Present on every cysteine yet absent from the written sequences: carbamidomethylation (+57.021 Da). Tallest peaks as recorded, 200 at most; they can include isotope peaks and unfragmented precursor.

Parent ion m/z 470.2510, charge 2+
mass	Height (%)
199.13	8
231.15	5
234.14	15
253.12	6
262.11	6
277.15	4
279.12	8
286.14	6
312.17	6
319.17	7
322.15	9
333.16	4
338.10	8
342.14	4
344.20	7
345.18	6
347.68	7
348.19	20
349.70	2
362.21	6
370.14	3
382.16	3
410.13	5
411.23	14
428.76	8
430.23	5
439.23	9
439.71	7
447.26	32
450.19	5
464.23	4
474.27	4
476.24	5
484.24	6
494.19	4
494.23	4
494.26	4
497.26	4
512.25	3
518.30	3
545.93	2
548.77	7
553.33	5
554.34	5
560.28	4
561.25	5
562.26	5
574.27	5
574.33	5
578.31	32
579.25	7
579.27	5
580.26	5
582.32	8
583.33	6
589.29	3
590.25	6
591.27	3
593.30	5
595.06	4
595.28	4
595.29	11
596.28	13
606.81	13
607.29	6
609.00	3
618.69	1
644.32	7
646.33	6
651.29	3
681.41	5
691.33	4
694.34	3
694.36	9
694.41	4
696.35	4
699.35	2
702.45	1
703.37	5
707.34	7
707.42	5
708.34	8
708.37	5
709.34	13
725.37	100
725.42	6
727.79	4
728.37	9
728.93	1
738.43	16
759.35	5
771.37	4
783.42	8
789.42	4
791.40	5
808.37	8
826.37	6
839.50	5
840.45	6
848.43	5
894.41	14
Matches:
1. TLFMVNSK (0.99)
Calculated mass: 938.4895 Da; Precursor error: -2.2 ppm; Bonds covered: 5 of 7; From protein: TonB-dependent outer membrane receptor (CCNA_01149, A0A0H3C8R7); Location: 123-130; Species: Caulobacter vibrioides; Precursor neutral mass: 938.487 Da
Fragment annotation: {"234.14": "y2", "344.20": "b3-H2O", "348.19": "y3", "362.21": "b3", "430.23": "y4-NH3", "447.26": "y4", "560.28": "y5-H2O", "578.31": "y5", "707.34": "y6-H2O", "708.34": "y6-NH3", "725.37": "y6"}

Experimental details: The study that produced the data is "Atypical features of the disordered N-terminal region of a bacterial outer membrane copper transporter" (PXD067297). The sample was prepared from Caulobacter vibrioides NA1000. Caulobacter vibrioides strains with mutated or truncated PcoB (outer membrane copper transporter) and PcoA were compared by proteomics of periplasmic/outer membrane fractions. The study asks how the PcoB N-terminal domain affects PcoA and PcoB abundance and stability. Experimental condition: strain: NA1000; medium: PYE. For digestion, trypsin was used. Instrument: timsTOF Pro.